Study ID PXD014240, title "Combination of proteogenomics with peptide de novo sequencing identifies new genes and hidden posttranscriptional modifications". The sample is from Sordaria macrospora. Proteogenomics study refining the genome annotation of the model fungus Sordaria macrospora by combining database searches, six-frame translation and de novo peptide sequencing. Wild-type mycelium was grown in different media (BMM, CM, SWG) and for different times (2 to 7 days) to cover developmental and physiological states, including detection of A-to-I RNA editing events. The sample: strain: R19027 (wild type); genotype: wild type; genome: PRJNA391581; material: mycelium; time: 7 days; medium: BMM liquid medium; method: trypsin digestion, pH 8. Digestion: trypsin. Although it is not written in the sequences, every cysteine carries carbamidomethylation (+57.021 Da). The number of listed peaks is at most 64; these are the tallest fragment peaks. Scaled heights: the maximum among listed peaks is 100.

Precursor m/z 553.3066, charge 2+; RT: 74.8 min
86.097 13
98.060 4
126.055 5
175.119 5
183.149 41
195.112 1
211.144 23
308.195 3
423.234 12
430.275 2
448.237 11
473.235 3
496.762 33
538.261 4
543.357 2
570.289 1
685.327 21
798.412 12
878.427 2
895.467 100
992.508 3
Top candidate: LPPLFDFTR (99%)
Mods: none
Elemental formula: C54H80N12O13
Calculated mass: 1104.5968 Da
Precursor mass error: +1.7 ppm
Share of listed intensity explained: 95%
Cleavages seen: 7 of 8
Precursor neutral mass: 1104.599 Da
Peptide ends: one end was not made by the enzyme
Order not fixed by the main ion series: F7-T8
Fragment assignments:
ion	m/z
y(7)	895.467
a(2)	183.149
y(8)^2	496.762
b(2)	211.144
y(5)	685.327
imm. L/I	86.097
y(3)	423.234
y(6)	798.412
y(7)^2	448.237
y(1)	175.119
y(4)	538.261
int. PLFD	473.235
y(8)	992.508
b(3)	308.195
int. PP	195.112
int. PPLFD	570.289